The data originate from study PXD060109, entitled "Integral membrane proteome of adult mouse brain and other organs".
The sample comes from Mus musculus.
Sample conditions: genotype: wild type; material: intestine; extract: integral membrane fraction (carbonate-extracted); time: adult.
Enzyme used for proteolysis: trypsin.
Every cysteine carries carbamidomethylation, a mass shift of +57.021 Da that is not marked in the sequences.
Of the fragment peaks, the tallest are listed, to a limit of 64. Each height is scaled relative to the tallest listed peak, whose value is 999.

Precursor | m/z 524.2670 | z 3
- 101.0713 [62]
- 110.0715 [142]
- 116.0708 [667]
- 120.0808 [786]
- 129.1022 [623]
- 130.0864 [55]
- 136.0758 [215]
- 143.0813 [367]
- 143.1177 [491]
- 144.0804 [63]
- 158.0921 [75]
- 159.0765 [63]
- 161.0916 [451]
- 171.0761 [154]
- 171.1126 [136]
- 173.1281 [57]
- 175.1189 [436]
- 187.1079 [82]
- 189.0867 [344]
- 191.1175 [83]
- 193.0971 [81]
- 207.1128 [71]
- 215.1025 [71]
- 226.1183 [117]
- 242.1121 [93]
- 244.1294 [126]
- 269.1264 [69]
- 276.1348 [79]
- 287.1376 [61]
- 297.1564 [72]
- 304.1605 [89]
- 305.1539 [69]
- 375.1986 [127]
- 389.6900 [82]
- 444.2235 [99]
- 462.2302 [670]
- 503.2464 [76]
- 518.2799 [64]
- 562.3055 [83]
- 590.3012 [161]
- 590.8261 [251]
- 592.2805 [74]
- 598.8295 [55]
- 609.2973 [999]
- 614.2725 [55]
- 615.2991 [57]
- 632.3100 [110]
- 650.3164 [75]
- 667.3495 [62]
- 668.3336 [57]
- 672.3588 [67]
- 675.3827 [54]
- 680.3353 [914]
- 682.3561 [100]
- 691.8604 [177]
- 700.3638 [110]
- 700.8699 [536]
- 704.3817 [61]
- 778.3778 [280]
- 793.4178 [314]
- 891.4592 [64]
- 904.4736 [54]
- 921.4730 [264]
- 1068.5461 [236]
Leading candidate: STADKFQIAFSAER (99%)
Formula: C69H107N19O23 | Calculated mass: 1569.7787 Da | Intensity explained: 60% | Cleavages seen: 11 of 13 | From protein: NPC1-like intracellular cholesterol transporter 1 (Npc1l1, Q6T3U4) | Location: 606-619 | Protein's organism: Mus musculus | Precursor neutral mass: 1569.779 Da | Order taken from the database: S1-T2, A3-D4
What each peak is:
175.1189 → y1 +R
304.1605 → y2 +E
375.1986 → y3 +A
462.2302 → y4 +S
609.2973 → y5 +F
305.1539 → y5++
680.3353 → y6 +A
793.4178 → y7 +I
921.4730 → y8 +Q
1068.5461 → y9 +F
598.8295 → y10++ +K
691.8604 → y12++ +AD
189.0867 → b2 +ST
503.2464 → b5 +ADK
650.3164 → b6 +F
778.3778 → b7 +Q
389.6900 → b7++
891.4592 → b8 +I
158.0921 → y1-NH3
287.1376 → y2-NH3
444.2235 → y4-H2O
592.2805 → y5-NH3
590.3012 → y10-NH3++
171.0761 → b2-H2O
242.1121 → b3-H2O
632.3100 → b6-H2O
161.0916 → a2
159.0765 → int. SA
244.1294 → int. DK
276.1348 → int. FQ
101.0713 → immonium Q
120.0808 → immonium F